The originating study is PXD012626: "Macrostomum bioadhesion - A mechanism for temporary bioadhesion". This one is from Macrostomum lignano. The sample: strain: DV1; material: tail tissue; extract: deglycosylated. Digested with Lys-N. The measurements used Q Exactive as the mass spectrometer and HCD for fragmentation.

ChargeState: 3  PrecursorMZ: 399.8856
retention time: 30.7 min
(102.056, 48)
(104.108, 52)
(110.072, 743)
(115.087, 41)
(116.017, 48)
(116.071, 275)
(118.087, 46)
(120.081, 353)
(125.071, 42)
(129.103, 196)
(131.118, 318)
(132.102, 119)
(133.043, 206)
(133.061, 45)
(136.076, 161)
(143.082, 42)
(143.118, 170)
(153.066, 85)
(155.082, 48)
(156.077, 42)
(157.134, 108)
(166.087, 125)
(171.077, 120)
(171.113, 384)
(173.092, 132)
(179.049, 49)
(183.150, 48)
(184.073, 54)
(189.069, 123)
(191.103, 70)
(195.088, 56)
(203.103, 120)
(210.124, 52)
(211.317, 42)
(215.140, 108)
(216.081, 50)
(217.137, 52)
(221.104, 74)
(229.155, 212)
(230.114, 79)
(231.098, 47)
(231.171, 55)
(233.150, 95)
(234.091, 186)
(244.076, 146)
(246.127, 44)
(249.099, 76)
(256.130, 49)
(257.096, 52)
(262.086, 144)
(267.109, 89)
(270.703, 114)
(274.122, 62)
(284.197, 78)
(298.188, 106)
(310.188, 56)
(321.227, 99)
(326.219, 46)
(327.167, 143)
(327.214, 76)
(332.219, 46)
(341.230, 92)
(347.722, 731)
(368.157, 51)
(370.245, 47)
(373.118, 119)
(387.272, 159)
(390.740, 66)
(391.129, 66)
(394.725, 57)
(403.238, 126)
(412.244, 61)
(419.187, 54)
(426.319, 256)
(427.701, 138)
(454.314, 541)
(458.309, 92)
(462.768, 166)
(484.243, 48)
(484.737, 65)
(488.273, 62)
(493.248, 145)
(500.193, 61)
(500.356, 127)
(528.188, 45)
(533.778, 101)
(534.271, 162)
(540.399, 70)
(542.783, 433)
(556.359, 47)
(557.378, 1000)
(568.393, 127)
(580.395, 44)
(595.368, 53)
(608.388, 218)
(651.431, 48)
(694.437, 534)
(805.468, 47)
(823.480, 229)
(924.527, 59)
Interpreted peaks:
- 118.09: y1
- 231.17: y2
- 387.27: y3
- 500.36: y4
- 557.38: y5
- 694.44: y6
- 347.72: y6^2
- 823.48: y7
- 412.24: y7^2
- 924.53: y8
- 462.77: y8^2
- 542.78: y9^2
- 274.12: b2
- 484.24: b8^2
- 370.25: y3-NH3
- 805.47: y7-H2O
- 403.24: y7-H2O^2
- 533.78: y9-H2O^2
- 534.27: y9-NH3^2
- 246.13: a2
- 327.21: internal GIR
- 368.16: internal TEH
- 373.12: internal C[+57.0215]TE-H2O
- 391.13: internal C[+57.0215]TE
- 528.19: internal C[+57.0215]TEH
- 102.06: immonium E
- 110.07: immonium H
- 133.04: immonium C(cam)
Rank 1: LC[+57.0215]TEHGIRLV
Confidence in the match: secure
Modifications: carbamidomethylation on C2 | Theoretical neutral mass: 1196.6336 Da | Share of listed intensity explained: 41% | Bond coverage: 9 of 9 | Taxon: Macrostomum lignano | Specificity: one end was not made by the enzyme | Order not shown by the fragments: none